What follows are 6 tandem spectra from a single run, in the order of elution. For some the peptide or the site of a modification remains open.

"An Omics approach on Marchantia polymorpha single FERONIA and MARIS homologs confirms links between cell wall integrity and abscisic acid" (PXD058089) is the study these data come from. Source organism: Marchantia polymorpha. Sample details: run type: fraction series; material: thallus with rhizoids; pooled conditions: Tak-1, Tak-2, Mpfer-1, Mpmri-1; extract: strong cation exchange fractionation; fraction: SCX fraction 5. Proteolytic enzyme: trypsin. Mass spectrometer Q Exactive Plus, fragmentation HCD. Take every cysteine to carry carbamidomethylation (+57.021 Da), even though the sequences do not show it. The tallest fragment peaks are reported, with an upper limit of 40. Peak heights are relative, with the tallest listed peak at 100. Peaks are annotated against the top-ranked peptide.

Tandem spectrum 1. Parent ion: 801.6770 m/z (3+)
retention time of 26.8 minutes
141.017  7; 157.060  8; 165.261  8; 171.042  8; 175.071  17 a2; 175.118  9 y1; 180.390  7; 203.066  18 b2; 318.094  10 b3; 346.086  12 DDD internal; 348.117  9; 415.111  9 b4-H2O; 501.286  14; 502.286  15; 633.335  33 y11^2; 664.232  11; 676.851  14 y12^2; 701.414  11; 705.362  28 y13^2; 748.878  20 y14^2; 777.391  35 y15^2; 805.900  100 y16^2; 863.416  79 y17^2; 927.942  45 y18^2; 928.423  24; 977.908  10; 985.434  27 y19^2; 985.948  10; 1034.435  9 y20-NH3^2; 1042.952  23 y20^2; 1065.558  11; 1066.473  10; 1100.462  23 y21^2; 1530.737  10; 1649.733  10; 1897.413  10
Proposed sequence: SDDDDEDGGSGSPTQQANTRPPR isolated at M+1 99%
Source protein: Uncharacterized protein (AXG93_1860s1300, A0A176VEQ8)
Order not fixed by the main ion series: S1-D2, P13-P22

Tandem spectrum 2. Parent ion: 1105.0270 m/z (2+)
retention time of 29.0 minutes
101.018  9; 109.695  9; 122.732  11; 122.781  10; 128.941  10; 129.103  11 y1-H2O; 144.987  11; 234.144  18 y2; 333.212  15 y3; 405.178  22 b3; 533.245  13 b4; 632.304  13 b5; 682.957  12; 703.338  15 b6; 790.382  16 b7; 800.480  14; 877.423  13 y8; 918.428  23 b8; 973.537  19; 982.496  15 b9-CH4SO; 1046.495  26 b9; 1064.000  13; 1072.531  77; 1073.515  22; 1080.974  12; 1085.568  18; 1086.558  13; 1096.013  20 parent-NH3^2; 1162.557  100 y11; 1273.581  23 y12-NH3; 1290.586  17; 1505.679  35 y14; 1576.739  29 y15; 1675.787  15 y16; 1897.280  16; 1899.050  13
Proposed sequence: M[+15.9949]KEQVASQQPSTSAQEEVSK isolated at M+1 99%
Order not fixed by the main ion series: M1-E3, P10-T12, S13-E17, S19-K20

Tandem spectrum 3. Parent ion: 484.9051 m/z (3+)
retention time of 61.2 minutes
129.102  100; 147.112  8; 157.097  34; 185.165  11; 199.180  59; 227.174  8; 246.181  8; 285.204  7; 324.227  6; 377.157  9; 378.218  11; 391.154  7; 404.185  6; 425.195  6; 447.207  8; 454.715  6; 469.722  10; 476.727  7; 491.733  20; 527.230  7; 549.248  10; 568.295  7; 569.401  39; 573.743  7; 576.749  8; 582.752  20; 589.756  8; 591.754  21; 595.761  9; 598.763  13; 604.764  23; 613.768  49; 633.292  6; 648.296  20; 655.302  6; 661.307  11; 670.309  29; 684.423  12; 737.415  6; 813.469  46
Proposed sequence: no peptide assigned

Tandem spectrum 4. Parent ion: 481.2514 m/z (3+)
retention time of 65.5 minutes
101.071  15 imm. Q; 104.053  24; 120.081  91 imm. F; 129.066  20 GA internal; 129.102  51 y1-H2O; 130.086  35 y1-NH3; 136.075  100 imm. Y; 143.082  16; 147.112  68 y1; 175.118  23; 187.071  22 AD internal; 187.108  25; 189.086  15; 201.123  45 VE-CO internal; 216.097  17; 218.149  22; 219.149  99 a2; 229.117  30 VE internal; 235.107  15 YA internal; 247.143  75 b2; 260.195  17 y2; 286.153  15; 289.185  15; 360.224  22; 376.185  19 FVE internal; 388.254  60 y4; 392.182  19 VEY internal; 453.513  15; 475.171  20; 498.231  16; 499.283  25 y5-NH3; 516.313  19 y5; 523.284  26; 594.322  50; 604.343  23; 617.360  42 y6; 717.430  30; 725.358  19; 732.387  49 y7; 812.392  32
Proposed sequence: VFVEYADTQGAIK isolated at M+1 99%
Order not fixed by the main ion series: V1-F2, V3-A6, G10-A11

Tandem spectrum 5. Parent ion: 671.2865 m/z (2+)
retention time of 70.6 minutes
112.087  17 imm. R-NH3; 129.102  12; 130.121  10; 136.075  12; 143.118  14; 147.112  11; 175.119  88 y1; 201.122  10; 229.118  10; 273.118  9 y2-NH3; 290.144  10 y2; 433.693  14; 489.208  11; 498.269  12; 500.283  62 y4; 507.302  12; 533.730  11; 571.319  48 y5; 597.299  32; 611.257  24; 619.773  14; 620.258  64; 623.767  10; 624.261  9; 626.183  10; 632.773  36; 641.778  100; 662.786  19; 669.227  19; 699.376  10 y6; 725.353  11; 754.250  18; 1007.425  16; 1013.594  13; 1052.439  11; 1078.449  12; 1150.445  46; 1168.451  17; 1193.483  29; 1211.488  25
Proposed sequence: EFAELQAPIDR, carrying an iron(III) ion in place of three protons (+52.911 Da) at an undetermined site 90%

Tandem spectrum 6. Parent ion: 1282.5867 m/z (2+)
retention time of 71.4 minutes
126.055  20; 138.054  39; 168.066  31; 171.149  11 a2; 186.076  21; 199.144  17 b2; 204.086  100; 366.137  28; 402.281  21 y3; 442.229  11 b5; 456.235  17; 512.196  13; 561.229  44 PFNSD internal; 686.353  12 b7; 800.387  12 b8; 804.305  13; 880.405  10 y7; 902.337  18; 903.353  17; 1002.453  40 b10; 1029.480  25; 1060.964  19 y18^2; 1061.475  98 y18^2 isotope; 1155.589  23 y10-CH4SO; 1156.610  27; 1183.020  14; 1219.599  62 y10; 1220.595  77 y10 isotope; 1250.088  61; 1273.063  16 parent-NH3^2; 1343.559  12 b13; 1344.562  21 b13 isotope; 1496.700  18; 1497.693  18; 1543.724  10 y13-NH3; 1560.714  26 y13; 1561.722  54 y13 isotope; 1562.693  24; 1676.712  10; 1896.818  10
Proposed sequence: VVAGDPFNSDPEDPELM[+15.9949]SEDVRK isolated at M+2 90%
Source protein: Mg-protoporphyrin IX chelatase (AXG93_698s1030, A0A176VEP4)
Order not fixed by the main ion series: A3-D5, P6-F7, S9-D10, P11-D13, P14-L16, M17-D20, V21-K23